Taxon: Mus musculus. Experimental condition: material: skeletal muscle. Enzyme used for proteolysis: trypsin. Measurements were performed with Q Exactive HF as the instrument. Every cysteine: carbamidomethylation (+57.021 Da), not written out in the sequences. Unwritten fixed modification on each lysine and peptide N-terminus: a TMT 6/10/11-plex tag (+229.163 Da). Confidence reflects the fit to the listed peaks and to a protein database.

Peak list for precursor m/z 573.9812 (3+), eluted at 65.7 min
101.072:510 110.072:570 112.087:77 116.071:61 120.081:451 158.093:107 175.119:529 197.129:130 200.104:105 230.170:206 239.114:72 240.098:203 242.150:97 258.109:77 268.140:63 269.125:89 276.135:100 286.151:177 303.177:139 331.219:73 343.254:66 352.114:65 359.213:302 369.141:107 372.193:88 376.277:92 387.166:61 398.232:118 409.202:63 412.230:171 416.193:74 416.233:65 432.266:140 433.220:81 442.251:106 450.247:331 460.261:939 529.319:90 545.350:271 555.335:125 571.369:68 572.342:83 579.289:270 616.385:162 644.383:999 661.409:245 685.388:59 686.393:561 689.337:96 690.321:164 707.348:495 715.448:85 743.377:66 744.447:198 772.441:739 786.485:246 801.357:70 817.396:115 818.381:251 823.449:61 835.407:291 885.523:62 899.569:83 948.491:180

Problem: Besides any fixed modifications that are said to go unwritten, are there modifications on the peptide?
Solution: The answer is no.

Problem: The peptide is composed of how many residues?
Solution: The peptide is 12 residues long.

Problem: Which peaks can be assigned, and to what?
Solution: 175.119 y1 +R; 303.177 y2 +Q; 450.247 y3 +F; 579.289 y4 +E; 707.348 y5 +Q; 835.407 y6 +Q; 948.491 y7 +L; 359.213 b1 +E; 460.261 b2 +T; 644.383 b4 +LA; 772.441 b5 +Q; 885.523 b6 +L; 158.093 y1-NH3; 286.151 y2-NH3; 433.220 y3-NH3; 689.337 y5-H2O; 690.321 y5-NH3; 817.396 y6-H2O; 818.381 y6-NH3; 409.202 y6-H2O^2+; 442.251 b2-H2O; 555.335 b3-H2O; 331.219 a1; 432.266 a2; 545.350 a3; 616.385 a4; 744.447 a5; 200.104 internal AQ; 240.098 internal QE-H2O; 242.150 internal QL; 258.109 internal QE; 276.135 internal FQ; 101.072 imm Q; 112.087 imm R-NH3; 120.081 imm F; 230.170 cleaved tag

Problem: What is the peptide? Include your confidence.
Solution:
1. ETLAQLQQEFQR (0.99)